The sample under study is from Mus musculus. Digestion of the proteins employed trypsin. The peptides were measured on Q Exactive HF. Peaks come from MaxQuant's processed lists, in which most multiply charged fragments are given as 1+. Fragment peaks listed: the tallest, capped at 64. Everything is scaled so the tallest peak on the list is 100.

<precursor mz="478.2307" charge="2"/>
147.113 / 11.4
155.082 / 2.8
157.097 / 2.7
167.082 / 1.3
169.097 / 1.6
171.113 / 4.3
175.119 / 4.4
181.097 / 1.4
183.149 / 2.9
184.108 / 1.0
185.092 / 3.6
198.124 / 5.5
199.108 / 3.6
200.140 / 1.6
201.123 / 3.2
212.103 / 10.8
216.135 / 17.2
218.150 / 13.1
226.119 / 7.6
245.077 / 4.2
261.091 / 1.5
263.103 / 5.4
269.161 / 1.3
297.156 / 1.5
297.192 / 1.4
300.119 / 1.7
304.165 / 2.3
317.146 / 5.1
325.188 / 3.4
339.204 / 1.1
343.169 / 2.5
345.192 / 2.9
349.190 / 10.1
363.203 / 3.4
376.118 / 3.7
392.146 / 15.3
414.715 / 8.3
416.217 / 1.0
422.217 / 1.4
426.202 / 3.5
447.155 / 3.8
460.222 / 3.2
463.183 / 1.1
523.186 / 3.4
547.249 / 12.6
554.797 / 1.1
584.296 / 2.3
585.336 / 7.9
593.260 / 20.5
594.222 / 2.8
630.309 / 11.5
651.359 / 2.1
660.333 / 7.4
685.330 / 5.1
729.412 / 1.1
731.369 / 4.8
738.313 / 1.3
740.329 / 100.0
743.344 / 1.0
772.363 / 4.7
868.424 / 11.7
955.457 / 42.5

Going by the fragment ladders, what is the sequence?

The uncharged mass of the precursor at m/z 478.2307 (2+) is 954.447 Da.

y series (read from the C-terminus; start 19.018, water plus a proton):
y1 147.113: +128.095 = K
y2 218.150: +71.037 = A
y3 349.190: +131.040 = M
y5 593.260: +244.070 = perhaps D + E, or M(+15.99) + P (order unknown)
y6 740.329: +147.069 = F
y7 868.424: +128.095 = K
Whole peptide (MH+) minus the last y ion: 87.03 = S

Reading from the N-terminal end, the b series starts at a proton (1.007):
b2 216.135: +215.128 = perhaps K + S (order unknown)
b3 363.203: +147.068 = F
b(n) 738.313: +375.110 = an unread stretch
MH+ less water exceeds the last b ion by 199.13, corresponding to perhaps A + K (order unknown)

Combined: SKF<gap 244.070>MAK. These steps give only the mass of each gap.

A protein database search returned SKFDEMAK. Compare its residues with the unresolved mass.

244.070 Da is DE, whose residues add up to 244.070.
The whole peptide comes to 954.448 Da, against 954.447 measured.

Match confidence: 0.99
Matched peaks:
147.113 → y1
198.124 → b2-H2O
199.108 → b2-NH3
200.140 → y2-H2O
201.123 → y2-NH3
216.135 → b2
218.150 → y2
245.077 → int. DE
261.091 → int. EM
263.103 → int. FD
345.192 → b3-H2O
349.190 → y3
363.203 → b3
376.118 → int. DEM
392.146 → int. FDE
426.202 → y7-NH3^2
447.155 → int. DEMA
460.222 → b4-H2O
523.186 → int. FDEM
593.260 → y5
738.313 → b6
740.329 → y6
868.424 → y7
955.457 → parent